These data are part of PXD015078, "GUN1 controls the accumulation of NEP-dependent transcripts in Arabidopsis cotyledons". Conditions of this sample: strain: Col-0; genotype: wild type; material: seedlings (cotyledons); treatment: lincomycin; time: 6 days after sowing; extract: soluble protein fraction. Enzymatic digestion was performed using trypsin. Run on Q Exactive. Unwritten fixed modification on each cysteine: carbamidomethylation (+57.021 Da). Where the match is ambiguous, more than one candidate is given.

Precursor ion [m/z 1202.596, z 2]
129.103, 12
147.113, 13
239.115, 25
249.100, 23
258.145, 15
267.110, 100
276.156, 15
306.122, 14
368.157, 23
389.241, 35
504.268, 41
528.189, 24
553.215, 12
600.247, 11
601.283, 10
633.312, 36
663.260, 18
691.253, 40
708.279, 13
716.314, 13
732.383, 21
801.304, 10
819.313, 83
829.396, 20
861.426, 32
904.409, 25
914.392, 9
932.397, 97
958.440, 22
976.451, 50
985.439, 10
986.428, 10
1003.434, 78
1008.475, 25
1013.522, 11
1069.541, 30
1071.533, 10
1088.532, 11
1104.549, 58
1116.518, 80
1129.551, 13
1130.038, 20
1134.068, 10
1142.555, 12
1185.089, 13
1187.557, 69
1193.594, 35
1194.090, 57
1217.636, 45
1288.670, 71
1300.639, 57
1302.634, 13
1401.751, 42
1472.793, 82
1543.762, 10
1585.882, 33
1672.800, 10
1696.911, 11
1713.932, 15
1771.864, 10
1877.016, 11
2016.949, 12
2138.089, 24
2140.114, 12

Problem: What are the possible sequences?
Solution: HETCYQIALAIKDEVEDLEK [secure, 99%]

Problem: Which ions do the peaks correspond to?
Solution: 147.113 y1, 276.156 y2, 389.241 y3, 504.268 y4, 633.312 y5, 732.383 y6, 861.426 y7, 976.451 y8, 1104.549 y9, 1217.636 y10, 1288.670 y11, 1401.751 y12, 1472.793 y13, 1585.882 y14, 1713.932 y15, 2138.089 y18, 1069.541 y18 2+, 1134.068 y19 2+, 267.110 b2, 368.157 b3, 528.189 b4, 691.253 b5, 819.313 b6, 932.397 b7, 1003.434 b8, 1116.518 b9, 1187.557 b10, 1300.639 b11, 1543.762 b13, 1672.800 b14, 1771.864 b15, 1008.475 b17 2+, 129.103 y1-H2O, 258.145 y2-H2O, 958.440 y8-H2O, 1696.911 y15-NH3, 249.100 b2-H2O, 801.304 b6-H2O, 914.392 b7-H2O, 239.115 a2, 663.260 a5, 1193.594 prec-H2O 2+, 1194.090 prec-NH3 2+

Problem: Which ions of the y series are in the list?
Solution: y1, y2, y3, y4, y5, y6, y7, y8, y9, y10, y11, y12, y13, y14, y15, y18 and y19.

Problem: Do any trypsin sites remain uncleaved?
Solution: Yes, 1: after K12.

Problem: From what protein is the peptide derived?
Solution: 5-methyltetrahydropteroyltriglutamate--homocysteine methyltransferase 1 (MS1, O50008), residues 577 to 596; the same sequence is also encoded elsewhere (other genes: 4).

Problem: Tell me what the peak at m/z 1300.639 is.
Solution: That peak, m/z 1300.639, is b11: the first 11 residues (HETCYQIALAI), charge 1+.